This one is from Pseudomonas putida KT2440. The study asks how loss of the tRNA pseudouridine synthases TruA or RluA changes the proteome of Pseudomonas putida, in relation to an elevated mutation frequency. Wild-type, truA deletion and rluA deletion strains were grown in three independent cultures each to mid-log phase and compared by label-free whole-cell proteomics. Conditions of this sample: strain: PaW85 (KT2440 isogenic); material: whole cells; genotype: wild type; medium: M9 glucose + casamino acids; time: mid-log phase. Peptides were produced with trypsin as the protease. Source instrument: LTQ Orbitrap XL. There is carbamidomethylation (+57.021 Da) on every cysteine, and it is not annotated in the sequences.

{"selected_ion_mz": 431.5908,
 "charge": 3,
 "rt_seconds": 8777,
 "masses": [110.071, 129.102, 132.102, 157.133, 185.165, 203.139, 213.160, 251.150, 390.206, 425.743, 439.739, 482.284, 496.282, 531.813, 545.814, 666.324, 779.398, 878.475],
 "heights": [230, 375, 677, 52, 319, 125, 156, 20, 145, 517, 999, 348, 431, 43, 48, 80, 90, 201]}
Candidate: VLKLDDGHLVAI, probability 90%
Modified residues: none
Chemical formula: C59H101N15O17
Precursor mass error: +0.5 ppm
Intensity explained: 66%
Bonds covered: 5 of 11
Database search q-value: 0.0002
From protein: Lipoprotein-releasing system ATP-binding protein LolD (lolD, Q88KY4)
Location: 216-227
Measured neutral mass: 1291.751 Da
Order taken from the database: V1-L2, K3-H8
Fragment ions:
- immonium H, 110.071
- y1, 132.102
- a2, 185.165
- y2, 203.139
- b2, 213.160
- int HL, 251.150
- b8++, 439.739
- b9++, 496.282
- b10++, 545.814
- b8, 878.475